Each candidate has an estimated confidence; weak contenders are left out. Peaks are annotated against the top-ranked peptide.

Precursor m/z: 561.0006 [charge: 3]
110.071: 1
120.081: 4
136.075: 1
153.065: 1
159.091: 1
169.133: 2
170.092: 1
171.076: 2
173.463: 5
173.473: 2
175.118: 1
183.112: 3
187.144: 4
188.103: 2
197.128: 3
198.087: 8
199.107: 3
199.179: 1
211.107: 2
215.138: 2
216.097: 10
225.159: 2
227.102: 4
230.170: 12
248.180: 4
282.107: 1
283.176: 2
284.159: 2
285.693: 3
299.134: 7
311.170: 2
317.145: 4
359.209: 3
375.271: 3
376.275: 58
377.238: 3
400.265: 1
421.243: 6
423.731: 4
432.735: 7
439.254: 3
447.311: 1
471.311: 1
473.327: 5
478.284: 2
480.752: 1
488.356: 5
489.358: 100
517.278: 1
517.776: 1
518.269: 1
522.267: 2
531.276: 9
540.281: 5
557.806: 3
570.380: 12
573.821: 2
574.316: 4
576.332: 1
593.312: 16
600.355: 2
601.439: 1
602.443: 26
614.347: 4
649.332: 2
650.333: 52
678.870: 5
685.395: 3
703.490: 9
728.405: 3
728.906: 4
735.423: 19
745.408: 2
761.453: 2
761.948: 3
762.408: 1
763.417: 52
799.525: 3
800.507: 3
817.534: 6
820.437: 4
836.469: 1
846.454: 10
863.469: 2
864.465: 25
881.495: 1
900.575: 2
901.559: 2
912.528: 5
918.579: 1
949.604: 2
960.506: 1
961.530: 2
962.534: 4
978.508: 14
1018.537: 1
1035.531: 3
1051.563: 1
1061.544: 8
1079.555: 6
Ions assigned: 376.28 [y1 +K(+229.16)], 489.36 [y2 +L], 602.44 [y3 +L], 703.49 [y4 +T], 817.53 [y5 +N], 918.58 [y6 +T], 377.24 [b1 +(+229.16)-F], 478.28 [b2 +T], 593.31 [b3 +D], 650.33 [b4 +G], 763.42 [b5 +I], 864.47 [b6 +T], 978.51 [b7 +N], 1079.56 [b8 +T], 799.53 [y5-18], 800.51 [y5-17], 400.27 [y5-18^2+], 900.58 [y6-18], 901.56 [y6-17], 745.41 [b5-18], 846.45 [b6-18], 1061.54 [b8-18], 735.42 [a5], 836.47 [a6], 1051.56 [a8], 187.14 [int. IT-28], 188.10 [int. TN-28], 197.13 [int. IT-18], 198.09 [int. TN-18], 215.14 [int. IT], 216.10 [int. TN], 299.13 [int. TNT-18], 317.15 [int. TNT], 120.08 [imm. F], 230.17 [intact tag]
First choice: (+229.16)-FTDGITNTLLK(+229.16)
P(correct): 0.99
Next best: none in contention
PTMs: a TMT 6/10/11-plex tag on the N-terminus and a TMT 6/10/11-plex tag on K11; Explained intensity: 72%; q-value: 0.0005; Protein match: ethanolamine kinase (CTHT_0009900, G0S0G1); Location: 68-78; Organism: Chaetomium thermophilum; Neutral mass: 1679.980 Da

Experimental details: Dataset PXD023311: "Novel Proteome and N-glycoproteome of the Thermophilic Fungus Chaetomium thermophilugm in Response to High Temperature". Organism(s): Thermochaetoides thermophila. Recorded for this sample: strain: CGMCC 3.17990; material: mycelium; medium: CCM medium; time: 3 days growth; temperature: 30, 50 and 55 °C mixed in one TMT set; fraction: 16. Protease: trypsin. Precursors were fragmented using HCD; instrument: Q Exactive Plus.